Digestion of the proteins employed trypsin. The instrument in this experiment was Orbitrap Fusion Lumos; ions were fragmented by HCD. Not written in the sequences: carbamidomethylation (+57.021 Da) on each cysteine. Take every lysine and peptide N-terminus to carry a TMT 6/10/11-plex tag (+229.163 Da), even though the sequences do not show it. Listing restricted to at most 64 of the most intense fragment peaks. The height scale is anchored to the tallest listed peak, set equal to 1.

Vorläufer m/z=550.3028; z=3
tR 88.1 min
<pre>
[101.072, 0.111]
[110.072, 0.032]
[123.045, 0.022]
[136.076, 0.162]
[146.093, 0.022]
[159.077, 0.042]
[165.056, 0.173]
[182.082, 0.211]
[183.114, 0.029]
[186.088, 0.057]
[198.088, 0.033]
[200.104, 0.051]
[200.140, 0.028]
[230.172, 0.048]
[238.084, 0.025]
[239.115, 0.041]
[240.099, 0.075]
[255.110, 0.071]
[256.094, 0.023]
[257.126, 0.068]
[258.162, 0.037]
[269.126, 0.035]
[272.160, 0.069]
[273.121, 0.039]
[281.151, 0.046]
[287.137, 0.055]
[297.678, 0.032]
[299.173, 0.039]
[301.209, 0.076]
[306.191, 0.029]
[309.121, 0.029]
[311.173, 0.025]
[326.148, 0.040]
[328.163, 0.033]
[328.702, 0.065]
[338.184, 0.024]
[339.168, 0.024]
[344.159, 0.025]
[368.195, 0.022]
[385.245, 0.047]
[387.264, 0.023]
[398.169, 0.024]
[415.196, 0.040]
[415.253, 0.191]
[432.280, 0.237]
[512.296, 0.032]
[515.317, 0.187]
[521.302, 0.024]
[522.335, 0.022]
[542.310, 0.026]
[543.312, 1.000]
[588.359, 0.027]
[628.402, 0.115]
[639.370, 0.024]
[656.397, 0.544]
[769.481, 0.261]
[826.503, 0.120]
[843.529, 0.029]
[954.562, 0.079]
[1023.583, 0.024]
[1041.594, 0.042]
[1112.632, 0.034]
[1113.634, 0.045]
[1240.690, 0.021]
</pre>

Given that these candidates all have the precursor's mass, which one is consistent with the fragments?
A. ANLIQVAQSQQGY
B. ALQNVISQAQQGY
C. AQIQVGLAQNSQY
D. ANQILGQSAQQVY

D - ANQILGQSAQQVY. For the b and y ions, the match counts are 4 for A, 3 for B, 4 for C and 12 for D.

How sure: high
Marked peaks: 101.072 = imm(Q); 136.076 = imm(Y); 159.077 = internal SA; 182.082 = y1; 186.088 = internal GQ; 200.104 = internal AQ; 230.172 = cleaved tag; 255.110 = internal GQS-H2O; 257.126 = internal QQ; 269.126 = internal QSA-H2O; 273.121 = internal GQS; 281.151 = y2; 287.137 = internal QSA; 299.173 = internal LGQ; 301.209 = b1; 328.163 = internal AQQ; 344.159 = internal GQSA; 415.196 = internal QSAQ; 415.253 = b2; 515.317 = a3; 543.312 = b3; 628.402 = a4; 639.370 = b4-NH3; 656.397 = b4; 769.481 = b5; 826.503 = b6; 954.562 = b7; 1023.583 = b8-H2O; 1041.594 = b8; 1112.632 = b9; 1113.634 = b9 isotope; 1240.690 = b10